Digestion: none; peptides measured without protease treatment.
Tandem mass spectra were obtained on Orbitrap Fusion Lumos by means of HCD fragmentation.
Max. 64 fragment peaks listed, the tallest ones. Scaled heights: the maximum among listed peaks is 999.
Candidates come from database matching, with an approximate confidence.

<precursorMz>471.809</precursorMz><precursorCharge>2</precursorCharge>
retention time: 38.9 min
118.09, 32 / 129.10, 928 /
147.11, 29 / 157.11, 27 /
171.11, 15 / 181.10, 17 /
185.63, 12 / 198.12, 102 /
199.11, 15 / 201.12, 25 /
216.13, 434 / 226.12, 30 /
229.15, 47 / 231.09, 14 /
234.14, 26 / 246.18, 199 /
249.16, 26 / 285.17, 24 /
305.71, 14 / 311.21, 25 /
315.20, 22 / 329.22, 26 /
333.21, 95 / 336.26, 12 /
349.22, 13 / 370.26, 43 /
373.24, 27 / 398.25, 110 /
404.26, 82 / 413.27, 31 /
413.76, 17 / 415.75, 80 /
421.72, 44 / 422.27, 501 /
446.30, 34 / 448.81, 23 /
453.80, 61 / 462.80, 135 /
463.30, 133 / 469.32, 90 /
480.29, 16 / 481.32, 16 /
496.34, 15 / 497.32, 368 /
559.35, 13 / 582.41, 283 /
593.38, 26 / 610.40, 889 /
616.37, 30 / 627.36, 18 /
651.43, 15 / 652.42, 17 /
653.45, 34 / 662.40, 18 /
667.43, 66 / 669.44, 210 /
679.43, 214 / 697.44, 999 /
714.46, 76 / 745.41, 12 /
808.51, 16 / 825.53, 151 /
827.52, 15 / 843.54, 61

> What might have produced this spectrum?
RQIVLSKV (fairly confident, 95%)

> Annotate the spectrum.
118.09,y1+
246.18,y2+
333.21,y3+
446.30,y4+
285.17,b2+
398.25,b3+
497.32,b4+
249.16,b4++
610.40,b5+
305.71,b5++
697.44,b6+
349.22,b6++
825.53,b7+
413.27,b7++
229.15,y2-NH3+
315.20,y3-H2O+
480.29,b4-NH3+
593.38,b5-NH3+
679.43,b6-H2O+
808.51,b7-NH3+
404.26,b7-H2O++
370.26,a3+
469.32,a4+
582.41,a5+
669.44,a6+
462.80,prec-H2O++
463.30,prec-NH3++
198.12,int SK-H2O
201.12,int LS
216.13,int SK
311.21,int LSK-H2O
329.22,int LSK

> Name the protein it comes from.
Neurolysin, mitochondrial (NLN, Q9BYT8), residues 577 to 584.

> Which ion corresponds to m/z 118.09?
The ion y1+ accounts for m/z 118.09: the last residue (V), charge 1+.

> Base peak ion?
It is b6+ at m/z 697.44: the first 6 residues (RQIVLS), charge 1+.

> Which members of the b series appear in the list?
b2, b3, b4, b5, b6 and b7.